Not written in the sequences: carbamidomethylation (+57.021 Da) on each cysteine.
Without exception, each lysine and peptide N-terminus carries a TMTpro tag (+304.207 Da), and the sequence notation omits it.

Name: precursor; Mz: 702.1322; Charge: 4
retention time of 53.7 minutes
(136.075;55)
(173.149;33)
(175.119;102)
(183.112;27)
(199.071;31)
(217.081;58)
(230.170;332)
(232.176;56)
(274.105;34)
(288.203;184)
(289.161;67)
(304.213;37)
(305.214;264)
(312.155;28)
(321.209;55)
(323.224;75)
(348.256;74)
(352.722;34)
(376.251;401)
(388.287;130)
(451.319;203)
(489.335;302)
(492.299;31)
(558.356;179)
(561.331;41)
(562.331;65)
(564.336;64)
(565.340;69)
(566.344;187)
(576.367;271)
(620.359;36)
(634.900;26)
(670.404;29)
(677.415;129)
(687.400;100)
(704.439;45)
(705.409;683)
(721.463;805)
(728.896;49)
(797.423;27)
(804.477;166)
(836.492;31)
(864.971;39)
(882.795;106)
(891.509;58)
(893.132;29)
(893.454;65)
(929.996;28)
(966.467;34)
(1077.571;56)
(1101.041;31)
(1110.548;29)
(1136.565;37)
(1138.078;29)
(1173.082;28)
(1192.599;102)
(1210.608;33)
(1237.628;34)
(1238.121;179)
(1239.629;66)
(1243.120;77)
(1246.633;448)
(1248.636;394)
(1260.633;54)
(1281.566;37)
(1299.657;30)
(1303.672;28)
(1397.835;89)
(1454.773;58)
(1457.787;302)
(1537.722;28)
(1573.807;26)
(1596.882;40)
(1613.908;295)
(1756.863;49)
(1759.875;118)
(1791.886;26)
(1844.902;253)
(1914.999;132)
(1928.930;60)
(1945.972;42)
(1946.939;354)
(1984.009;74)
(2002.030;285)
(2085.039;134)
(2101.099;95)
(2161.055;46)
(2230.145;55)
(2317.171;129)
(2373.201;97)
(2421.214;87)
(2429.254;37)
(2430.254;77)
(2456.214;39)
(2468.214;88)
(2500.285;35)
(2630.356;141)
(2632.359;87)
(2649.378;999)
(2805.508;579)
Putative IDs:
* ALSEVSGEDSEEKDNRK	99%
PTMs: only the fixed ones
Calculated mass: 2804.4974 Da
Mass error: +0.8 ppm
Matched intensity: 48%
Backbone bonds with an ion: 14 of 16
Residues the ladder does not order: G7-E8, S10-E11
Marked peaks: 274.11 -> int(SGE), 304.21 -> y2²⁺, 305.21 -> intact tag, 348.26 -> a1, 352.72 -> y3-NH3²⁺, 376.25 -> b1, 451.32 -> y1, 489.34 -> b2, 558.36 -> b3-H2O, 576.37 -> b3, 634.90 -> y5²⁺, 677.42 -> a4, 687.40 -> b4-H2O, 704.44 -> y3-NH3, 705.41 -> b4, 721.46 -> y3, 804.48 -> b5, 836.49 -> y4, 864.97 -> y9²⁺, 891.51 -> b6, 1077.57 -> b8, 1192.60 -> b9, 1397.84 -> y6, 1537.72 -> b12, 1596.88 -> y8-NH3, 1613.91 -> y8, 1915.00 -> y11, 1984.01 -> y12-H2O, 2002.03 -> y12, 2085.04 -> b14, 2101.10 -> y13, 2230.15 -> y14, 2317.17 -> y15, 2430.25 -> y16, 2805.51 -> precursor

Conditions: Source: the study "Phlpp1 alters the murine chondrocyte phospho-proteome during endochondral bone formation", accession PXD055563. The sample comes from Mus musculus. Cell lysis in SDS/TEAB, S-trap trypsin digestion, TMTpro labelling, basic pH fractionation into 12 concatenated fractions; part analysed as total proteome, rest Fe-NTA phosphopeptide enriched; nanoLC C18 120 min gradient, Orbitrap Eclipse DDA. Sample conditions: material: chondrocytes; extract: total protein (unenriched); fraction: 09. The proteins were cleaved with trypsin.